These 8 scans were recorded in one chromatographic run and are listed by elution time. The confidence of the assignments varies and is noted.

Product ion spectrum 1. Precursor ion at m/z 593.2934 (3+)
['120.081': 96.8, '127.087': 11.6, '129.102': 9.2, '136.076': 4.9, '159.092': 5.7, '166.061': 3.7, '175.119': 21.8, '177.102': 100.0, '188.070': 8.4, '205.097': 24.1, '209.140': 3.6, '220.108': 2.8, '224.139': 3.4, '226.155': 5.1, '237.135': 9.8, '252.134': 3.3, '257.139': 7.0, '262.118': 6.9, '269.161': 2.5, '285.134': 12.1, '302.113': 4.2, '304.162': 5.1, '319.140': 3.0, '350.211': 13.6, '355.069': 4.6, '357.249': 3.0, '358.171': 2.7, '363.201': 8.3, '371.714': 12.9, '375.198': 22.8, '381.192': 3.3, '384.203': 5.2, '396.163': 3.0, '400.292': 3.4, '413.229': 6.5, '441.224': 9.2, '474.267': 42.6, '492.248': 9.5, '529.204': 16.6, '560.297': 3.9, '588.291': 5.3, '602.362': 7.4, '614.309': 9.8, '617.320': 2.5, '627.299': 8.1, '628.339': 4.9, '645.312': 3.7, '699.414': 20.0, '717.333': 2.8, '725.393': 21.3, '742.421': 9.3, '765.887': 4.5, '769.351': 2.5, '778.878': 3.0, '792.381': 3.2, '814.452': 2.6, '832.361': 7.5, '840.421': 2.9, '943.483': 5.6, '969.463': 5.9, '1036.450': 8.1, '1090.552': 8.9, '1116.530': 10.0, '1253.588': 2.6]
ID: unidentified

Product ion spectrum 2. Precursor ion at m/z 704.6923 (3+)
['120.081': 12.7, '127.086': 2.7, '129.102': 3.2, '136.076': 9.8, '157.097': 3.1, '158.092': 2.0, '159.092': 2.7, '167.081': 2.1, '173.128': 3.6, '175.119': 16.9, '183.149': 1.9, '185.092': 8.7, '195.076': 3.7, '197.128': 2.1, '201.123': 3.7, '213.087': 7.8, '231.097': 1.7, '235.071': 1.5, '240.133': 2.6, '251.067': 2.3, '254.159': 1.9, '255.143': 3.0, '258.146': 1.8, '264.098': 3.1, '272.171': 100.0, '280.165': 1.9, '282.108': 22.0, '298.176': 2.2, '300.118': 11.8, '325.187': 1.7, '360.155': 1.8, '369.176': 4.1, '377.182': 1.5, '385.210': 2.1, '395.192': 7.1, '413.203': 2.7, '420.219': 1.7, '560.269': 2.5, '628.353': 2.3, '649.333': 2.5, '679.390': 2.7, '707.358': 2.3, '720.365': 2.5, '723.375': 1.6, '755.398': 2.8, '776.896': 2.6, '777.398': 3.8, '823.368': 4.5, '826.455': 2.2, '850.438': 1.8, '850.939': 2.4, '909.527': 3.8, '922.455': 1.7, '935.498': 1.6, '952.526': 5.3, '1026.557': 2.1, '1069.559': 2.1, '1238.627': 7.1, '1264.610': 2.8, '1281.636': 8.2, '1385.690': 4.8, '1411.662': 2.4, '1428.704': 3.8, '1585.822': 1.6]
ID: DPSLFPDFIHTQK(carb)RDPR (0.30); or something unlisted (0.70)
Ions assigned: 272.17 (y2+); 282.11 (b3-H2O+); 175.12 (y1+); 120.08 (Imm-F); 300.12 (b3+); 185.09 (a2+); 213.09 (b2+); 395.19 (b4-H2O+); 777.40 (y12++ iso1); 201.12 (int(SL)); 195.08 (b2-H2O+); 173.13 (int(SL-CO)); 255.14 (y2-NH3+); 413.20 (b4+); 776.90 (y12++); 560.27 (b5+); 850.94 (y13++ iso1); 298.18 (int(PSL)); 385.21 (a4+); 158.09 (y1-NH3+); 254.16 (y2-H2O+); 280.17 (int(PSL-H2O)); 850.44 (y13++); 360.16 (int(FPD))

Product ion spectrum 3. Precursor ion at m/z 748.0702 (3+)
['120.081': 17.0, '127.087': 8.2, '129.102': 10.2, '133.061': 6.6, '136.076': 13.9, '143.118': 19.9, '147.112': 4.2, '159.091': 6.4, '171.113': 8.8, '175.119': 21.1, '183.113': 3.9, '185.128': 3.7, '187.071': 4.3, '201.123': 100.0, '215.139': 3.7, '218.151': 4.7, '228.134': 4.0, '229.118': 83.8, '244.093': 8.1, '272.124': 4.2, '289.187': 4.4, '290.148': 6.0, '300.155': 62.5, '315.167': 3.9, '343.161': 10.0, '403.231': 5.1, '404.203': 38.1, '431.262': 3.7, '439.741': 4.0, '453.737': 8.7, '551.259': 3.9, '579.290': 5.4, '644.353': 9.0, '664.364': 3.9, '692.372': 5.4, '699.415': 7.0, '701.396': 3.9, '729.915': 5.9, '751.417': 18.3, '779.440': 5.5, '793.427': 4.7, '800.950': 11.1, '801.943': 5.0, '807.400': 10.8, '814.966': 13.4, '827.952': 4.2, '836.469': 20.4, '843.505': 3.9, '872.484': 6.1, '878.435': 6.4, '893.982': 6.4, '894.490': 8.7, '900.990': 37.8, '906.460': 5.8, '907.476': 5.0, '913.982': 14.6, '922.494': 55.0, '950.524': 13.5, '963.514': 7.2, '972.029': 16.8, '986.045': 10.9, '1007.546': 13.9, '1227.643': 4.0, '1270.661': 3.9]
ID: DIAVGDAVTIGQCRPLSK[+43.0058]TVR (0.30); or something unlisted (0.70)
Ions assigned: 201.12 (a2+); 229.12 (b2+); 300.16 (b3+); 922.49 (y17++); 175.12 (y1+); 836.47 (y15++); 143.12 (int(AV-CO)); 751.42 (y13++); 972.03 (y18++); 913.98 (y17-NH3++); 1007.55 (y19++); 800.95 (y14++); 343.16 (int(AVGD)); 644.35 (y11++); 171.11 (int(AV)); 894.49 (y16++ iso1); 244.09 (int(GDA)); 963.51 (y18-NH3++); 893.98 (y16++); 187.07 (int(DA)); 827.95 (y15-NH3++); 272.12 (int(VGD)); 228.13 (int(AVG)); 1270.66 (y11-NH3+); 843.51 (y7+); 185.13 (int(IA)); 215.14 (int(TI))

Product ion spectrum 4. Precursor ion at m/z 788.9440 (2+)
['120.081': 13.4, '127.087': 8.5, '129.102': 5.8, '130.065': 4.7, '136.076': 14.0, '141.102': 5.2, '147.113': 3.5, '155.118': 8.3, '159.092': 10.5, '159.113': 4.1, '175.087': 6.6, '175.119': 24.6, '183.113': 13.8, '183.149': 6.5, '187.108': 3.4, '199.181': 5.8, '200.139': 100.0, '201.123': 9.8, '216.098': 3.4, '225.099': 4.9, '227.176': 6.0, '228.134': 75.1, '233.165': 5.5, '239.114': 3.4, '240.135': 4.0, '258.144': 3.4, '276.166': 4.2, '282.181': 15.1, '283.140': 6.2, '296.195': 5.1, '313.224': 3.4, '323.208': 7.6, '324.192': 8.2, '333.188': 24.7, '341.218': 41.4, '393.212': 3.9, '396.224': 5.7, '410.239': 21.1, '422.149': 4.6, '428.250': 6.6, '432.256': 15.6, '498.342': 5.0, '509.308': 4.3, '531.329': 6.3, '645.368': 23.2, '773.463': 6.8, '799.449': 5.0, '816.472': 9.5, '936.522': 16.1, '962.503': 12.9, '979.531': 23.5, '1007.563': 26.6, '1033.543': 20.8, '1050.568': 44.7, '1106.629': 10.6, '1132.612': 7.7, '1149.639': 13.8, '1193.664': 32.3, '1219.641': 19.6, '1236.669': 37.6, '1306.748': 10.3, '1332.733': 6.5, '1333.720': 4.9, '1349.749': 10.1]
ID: NLLSVAYK(carb)NVVGTR (0.90)
Matched intensity: 73% | Organism: Salpingoeca rosetta | Order not fixed by the main ion series: N1-L2
Ions assigned: 200.14 (a2+); 228.13 (b2+); 1050.57 (y9+); 341.22 (b3+); 1236.67 (y11+); 333.19 (y3+); 175.12 (y1+); 979.53 (y8+); 645.37 (y6+); 410.24 (b4-H2O+); 1033.54 (y9-NH3+); 1219.64 (y11-NH3+); 432.26 (y4+); 136.08 (Imm-Y); 1149.64 (y10+); 183.11 (int(LS-H2O)); 962.50 (y8-NH3+); 1349.75 (y12+); 201.12 (int(LS)); 816.47 (y7+); 324.19 (b3-NH3+); 1132.61 (y10-NH3+); 323.21 (b3-H2O+); 428.25 (b4+); 1332.73 (y12-NH3+); 531.33 (y5+); 227.18 (int(LL)); 199.18 (int(LL-CO)); 799.45 (y7-NH3+); 509.31 (b5-H2O+); 276.17 (y2+); 159.11 (int(SV-CO)); 240.14 (int(SVA-H2O)); 258.14 (int(SVA)); 313.22 (a3+); 187.11 (int(SV))

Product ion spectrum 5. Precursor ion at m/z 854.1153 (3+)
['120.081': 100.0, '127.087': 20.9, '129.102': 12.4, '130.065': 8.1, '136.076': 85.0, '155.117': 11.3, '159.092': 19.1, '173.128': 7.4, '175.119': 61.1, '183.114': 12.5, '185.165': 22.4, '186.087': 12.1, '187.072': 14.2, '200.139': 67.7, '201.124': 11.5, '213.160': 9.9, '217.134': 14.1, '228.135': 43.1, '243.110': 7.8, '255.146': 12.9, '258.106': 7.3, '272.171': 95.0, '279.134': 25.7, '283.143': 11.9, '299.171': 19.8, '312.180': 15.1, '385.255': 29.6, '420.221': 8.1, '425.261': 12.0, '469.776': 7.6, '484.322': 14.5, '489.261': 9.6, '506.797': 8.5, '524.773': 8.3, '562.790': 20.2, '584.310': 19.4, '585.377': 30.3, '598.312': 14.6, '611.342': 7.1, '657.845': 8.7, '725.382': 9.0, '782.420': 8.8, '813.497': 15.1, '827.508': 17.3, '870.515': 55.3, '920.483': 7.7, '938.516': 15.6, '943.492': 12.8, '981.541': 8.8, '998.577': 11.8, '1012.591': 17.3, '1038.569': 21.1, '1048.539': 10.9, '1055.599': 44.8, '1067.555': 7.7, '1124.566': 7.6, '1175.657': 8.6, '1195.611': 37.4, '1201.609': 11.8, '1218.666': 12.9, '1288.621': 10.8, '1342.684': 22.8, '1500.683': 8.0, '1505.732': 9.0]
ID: FPSLSIHGVEGAFYGQGGK(carb)TVIPR (0.90)
Matched intensity: 65% | Organism: Salpingoeca rosetta | Order not fixed by the main ion series: F1-H7, G18-K19
Ions assigned: 120.08 (Imm-F); 272.17 (y2+); 136.08 (Imm-Y); 175.12 (y1+); 870.52 (y8+); 1055.60 (y10+); 1195.61 (b12+); 585.38 (y5+); 385.26 (y3+); 1342.68 (b13+); 185.17 (int(VI-CO)); 1038.57 (y10-NH3+); 562.79 (b11++); 938.52 (b9+); 813.50 (y7+); 598.31 (b12++); 484.32 (y4+); 187.07 (int(EG)); 217.13 (a2+); 1218.67 (y11+); 255.15 (y2-NH3+); 183.11 (int(SL-H2O)); 186.09 (int(GQ)); 998.58 (y9+); 201.12 (int(SL)); 213.16 (int(VI)); 1505.73 (b14+); 981.54 (y9-NH3+); 782.42 (b7+); 420.22 (b8++); 243.11 (int(GQG)); 1067.56 (b10+); 1124.57 (b11+); 173.13 (int(SL-CO))

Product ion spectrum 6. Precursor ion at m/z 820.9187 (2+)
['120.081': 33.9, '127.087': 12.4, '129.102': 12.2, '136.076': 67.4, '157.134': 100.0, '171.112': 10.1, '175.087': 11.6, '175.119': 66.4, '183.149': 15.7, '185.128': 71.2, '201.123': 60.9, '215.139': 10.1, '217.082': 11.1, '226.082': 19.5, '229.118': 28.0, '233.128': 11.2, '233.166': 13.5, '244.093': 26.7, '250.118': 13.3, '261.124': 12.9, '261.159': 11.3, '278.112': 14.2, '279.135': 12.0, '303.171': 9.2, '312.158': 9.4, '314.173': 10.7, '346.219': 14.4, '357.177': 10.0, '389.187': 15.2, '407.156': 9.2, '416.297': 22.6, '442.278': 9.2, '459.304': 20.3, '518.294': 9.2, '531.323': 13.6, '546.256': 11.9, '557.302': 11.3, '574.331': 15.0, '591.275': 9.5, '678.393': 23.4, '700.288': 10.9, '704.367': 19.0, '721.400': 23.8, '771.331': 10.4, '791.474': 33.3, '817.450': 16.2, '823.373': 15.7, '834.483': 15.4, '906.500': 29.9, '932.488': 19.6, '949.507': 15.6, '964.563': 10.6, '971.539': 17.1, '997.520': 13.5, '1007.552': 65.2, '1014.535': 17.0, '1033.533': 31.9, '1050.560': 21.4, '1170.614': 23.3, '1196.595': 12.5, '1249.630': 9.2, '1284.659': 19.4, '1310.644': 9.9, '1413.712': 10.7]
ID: ALENYTDLFDIK(carb)R (0.90)
Matched intensity: 62% | Organism: Salpingoeca rosetta | Order not fixed by the main ion series: A1-L2, N4-Y5
Ions assigned: 157.13 (a2+); 185.13 (b2+); 136.08 (Imm-Y); 175.12 (y1+); 201.12 (int(DL-CO)); 120.08 (Imm-F); 1033.53 (y8-NH3+); 229.12 (int(DL)); 244.09 (int(EN)); 721.40 (y5+); 1050.56 (y8+); 459.30 (y3+); 932.49 (y7-NH3+); 226.08 (int(EN-H2O)); 704.37 (y5-NH3+); 817.45 (y6-NH3+); 949.51 (y7+); 834.48 (y6+); 574.33 (y4+); 346.22 (y2+); 278.11 (int(NY)); 233.17 (int(LF-CO)); 250.12 (int(NY-CO)); 1196.60 (y9-NH3+); 557.30 (y4-NH3+); 261.16 (int(LF)); 217.08 (int(TD)); 314.17 (b3+); 357.18 (int(LEN)); 1310.64 (y10-NH3+); 591.28 (b5+); 407.16 (int(ENY)); 442.28 (y3-NH3+)

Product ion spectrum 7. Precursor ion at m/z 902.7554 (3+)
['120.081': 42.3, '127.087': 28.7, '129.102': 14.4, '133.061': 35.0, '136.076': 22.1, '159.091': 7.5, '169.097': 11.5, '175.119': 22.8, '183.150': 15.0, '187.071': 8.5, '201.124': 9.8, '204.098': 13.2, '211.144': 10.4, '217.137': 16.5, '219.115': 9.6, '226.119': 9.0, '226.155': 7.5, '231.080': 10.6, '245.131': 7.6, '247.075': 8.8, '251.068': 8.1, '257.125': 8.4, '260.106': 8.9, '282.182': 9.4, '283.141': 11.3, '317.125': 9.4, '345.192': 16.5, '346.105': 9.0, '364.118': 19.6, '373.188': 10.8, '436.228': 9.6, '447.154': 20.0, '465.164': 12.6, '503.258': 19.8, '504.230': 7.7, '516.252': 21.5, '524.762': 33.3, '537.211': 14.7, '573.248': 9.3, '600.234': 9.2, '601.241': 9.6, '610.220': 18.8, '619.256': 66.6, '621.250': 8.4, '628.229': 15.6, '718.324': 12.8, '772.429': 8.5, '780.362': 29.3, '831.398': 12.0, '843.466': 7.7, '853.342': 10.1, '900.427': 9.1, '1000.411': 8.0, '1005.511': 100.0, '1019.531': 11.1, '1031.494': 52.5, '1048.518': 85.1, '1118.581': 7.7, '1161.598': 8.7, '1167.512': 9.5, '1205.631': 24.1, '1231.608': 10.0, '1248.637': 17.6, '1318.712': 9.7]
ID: TDM(ox)TYPAGFMDVISIPK(carb)TNENFR (0.90)
Matched intensity: 56% | Organism: Salpingoeca rosetta | Order not fixed by the main ion series: T1-M3, P6-G8, M10-I13, P16-K17, T18-N19, N21-F22
Ions assigned: 1048.52 (y8+); 619.26 (int(PAGFMD)); 1031.49 (y8-NH3+); 120.08 (Imm-F); 524.76 (y8++); 780.36 (y6+); 175.12 (y1+); 136.08 (Imm-Y); 516.25 (y8-NH3++); 447.15 (b4-H2O+); 364.12 (b3+); 610.22 (b5-H2O+); 1248.64 (y10+); 628.23 (b5+); 183.15 (int(IP-CO)); 465.16 (b4+); 169.10 (int(PA)); 283.14 (y4++); 373.19 (int(PAGF)); 211.14 (int(IP)); 853.34 (b8+); 1231.61 (y10-NH3+); 201.12 (int(IS)); 436.23 (y3+); 600.23 (a5+); 346.11 (b3-H2O+); 226.12 (int(PAG)); 247.08 (int(MD)); 1161.60 (y9+); 1000.41 (b9+); 504.23 (int(PAGFM))

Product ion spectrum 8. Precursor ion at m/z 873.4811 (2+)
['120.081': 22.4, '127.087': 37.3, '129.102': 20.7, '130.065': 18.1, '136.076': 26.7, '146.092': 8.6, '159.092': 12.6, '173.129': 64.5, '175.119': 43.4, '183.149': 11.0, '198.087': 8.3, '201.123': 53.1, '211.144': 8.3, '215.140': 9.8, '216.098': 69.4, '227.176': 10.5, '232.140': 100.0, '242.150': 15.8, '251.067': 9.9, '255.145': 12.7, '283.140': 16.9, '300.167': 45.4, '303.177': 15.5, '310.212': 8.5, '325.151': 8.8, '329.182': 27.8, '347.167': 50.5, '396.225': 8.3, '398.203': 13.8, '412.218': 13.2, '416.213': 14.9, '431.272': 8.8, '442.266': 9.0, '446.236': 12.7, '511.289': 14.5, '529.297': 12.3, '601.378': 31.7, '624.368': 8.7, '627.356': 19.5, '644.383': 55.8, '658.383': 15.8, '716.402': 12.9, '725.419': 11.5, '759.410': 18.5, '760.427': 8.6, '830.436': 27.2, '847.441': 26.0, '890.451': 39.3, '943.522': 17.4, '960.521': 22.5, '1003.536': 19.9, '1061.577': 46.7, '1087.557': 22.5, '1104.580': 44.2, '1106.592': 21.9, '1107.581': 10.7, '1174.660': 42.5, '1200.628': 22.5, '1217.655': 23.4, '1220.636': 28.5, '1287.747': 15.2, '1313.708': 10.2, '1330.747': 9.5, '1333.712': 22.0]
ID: TVSQLLTLMDGLK(carb)QR (0.45); or something unlisted (0.55)
Ions assigned: 173.13 (a2+); 644.38 (y5+); 201.12 (b2+); 1104.58 (y9+); 175.12 (y1+); 890.45 (y7+); 329.18 (int(SQL)); 1217.66 (y10+); 1087.56 (y9-NH3+); 1200.63 (y10-NH3+); 1003.54 (y8+); 627.36 (y5-NH3+); 759.41 (y6+); 303.18 (y2+); 416.21 (b4+); 511.29 (b5-H2O+); 398.20 (b4-H2O+); 529.30 (b5+); 725.42 (b7-H2O+); 1330.75 (y11+); 442.27 (int(SQLL)); 624.37 (b6-H2O+)

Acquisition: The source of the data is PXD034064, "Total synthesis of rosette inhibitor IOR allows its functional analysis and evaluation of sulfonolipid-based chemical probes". Peptides were generated by digestion with trypsin.